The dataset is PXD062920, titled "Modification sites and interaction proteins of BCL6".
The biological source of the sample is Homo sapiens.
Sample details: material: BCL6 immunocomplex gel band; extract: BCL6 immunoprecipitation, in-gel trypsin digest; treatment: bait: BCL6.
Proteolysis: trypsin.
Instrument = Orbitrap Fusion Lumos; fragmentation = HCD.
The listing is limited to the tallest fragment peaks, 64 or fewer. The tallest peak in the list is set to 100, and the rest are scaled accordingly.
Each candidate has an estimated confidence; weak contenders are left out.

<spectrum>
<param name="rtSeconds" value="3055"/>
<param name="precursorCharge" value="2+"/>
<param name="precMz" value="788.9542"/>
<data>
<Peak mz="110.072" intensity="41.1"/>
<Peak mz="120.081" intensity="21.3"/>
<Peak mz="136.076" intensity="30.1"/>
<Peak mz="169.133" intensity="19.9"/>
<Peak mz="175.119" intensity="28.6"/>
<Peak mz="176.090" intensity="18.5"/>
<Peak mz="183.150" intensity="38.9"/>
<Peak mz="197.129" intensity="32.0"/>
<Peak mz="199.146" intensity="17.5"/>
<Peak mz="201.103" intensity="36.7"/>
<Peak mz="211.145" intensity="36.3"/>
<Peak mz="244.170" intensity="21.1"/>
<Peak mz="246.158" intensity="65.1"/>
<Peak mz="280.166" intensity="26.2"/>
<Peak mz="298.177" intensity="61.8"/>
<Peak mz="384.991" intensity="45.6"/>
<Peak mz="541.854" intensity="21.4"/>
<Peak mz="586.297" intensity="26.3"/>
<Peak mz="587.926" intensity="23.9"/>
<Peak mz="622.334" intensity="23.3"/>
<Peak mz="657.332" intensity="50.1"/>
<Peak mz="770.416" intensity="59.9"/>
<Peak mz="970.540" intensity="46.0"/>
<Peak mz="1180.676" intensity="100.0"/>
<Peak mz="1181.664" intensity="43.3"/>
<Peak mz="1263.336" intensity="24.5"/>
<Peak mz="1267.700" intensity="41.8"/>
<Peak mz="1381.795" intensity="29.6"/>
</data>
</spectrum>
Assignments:
169.133 → a2
175.119 → y1
183.150 → int(PL-CO)
197.129 → b2
211.145 → int(PL)
246.158 → y2
280.166 → int(PLS-H2O)
298.177 → int(PLS)
586.297 → y6
657.332 → y7
770.416 → y8
970.540 → y10
1180.676 → y12
1267.700 → y13
Interpretation: VPLSPLSLLAGPADAR - very strong, 99%
Modifications: none; Molecular formula: C71H121N19O21; Calculated monoisotopic mass: 1575.8984 Da; Backbone bonds with an ion: 9 of 15; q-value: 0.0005; Taxon: Homo sapiens; Measured neutral mass: 1575.894 Da